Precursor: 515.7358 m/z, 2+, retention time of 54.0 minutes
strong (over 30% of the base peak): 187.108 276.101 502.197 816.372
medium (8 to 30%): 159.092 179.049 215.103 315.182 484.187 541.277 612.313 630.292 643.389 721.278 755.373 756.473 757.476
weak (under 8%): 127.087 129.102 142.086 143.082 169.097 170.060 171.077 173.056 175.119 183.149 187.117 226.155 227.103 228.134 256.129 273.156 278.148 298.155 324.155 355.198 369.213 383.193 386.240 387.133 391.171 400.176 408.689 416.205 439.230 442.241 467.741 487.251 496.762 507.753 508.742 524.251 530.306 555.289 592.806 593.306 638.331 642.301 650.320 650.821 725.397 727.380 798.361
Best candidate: DVWKPEPC(+57.02)
Reliability: almost certain, 98%
Theoretical neutral mass: 1029.4590 Da
Precursor mass error: -1.9 ppm
Backbone bonds with an ion: 5 of 7
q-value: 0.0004
Measured neutral mass: 1029.457 Da
Specificity: one end was not made by the enzyme
Order not fixed by the main ion series: D1-V2, P5-E6
Assigned peaks: 159.092 -> imm. W, 179.049 -> y1, 187.108 -> a2, 215.103 -> b2, 226.155 -> int. KP, 227.103 -> int. PE, 276.101 -> y2, 315.182 -> int. WK, 324.155 -> int. PEP, 355.198 -> int. KPE, 387.133 -> y3-H2O, 400.176 -> y6-NH3 2+, 408.689 -> y6 2+, 484.187 -> y4-H2O, 502.197 -> y4, 541.277 -> int. WKPE, 630.292 -> y5, 727.380 -> a6, 755.373 -> b6, 798.361 -> y6-H2O, 816.372 -> y6

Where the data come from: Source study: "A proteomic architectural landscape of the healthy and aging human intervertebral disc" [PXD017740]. The sample was prepared from Homo sapiens. The sample: material: intervertebral disc; extract: 4M guanidine hydrochloride extract, tryptic peptides; fraction: high pH reversed-phase fraction 2. Enzymatic digestion was performed using trypsin. Fragment spectra were generated by HCD and measured on Orbitrap Fusion Lumos.